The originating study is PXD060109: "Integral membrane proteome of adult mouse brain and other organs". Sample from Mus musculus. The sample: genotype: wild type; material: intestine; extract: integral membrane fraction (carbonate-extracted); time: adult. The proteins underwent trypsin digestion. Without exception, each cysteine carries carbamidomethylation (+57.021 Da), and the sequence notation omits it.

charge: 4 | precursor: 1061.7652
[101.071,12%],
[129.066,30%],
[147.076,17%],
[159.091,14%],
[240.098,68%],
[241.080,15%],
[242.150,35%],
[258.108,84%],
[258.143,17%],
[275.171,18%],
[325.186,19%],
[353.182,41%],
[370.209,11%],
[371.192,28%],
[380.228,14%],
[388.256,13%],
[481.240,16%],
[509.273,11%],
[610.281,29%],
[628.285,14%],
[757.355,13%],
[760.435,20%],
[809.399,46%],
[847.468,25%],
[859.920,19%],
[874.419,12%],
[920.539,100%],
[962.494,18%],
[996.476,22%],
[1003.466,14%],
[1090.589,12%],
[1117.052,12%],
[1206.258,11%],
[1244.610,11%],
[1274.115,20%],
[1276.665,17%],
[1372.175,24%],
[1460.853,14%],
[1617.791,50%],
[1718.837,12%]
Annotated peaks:
101.071: Imm-Q
159.091: Imm-W
240.098: b2-H2O
241.080: b2-NH3
242.150: internal QL
258.108: b2
258.143: y2-NH3
275.171: y2
325.186: internal QPV
353.182: b3-H2O
370.209: internal QLQ
371.192: b3
388.256: y3
481.240: b4-H2O
610.281: b5-H2O
628.285: b5
757.355: b6-H2O
760.435: y6
809.399: y13++
847.468: y7
859.920: y14++
874.419: b7
962.494: y8
996.476: y16++
1090.589: y9
1117.052: y18++
1206.258: y30+++
1274.115: y21++
1276.665: y10
1372.175: y23++
1617.791: y13
1718.837: y14
Leading candidate: EQLQEFVQSHFQPVGQELQSWTPEDWKDSPQFLQK
Confidence: very strong, 99%
PTMs: none
Elemental formula: C193H279N49O60
Error: +0.7 ppm
Intensity explained: 78%
Taxon: Mus musculus
Order taken from the database: E1-Q2, Q4-E5, F6-V7, Q8-Q12, P13-V14, G15-E17, L18-Q19, S20-W21, P23-D25, P30-F32, Q34-K35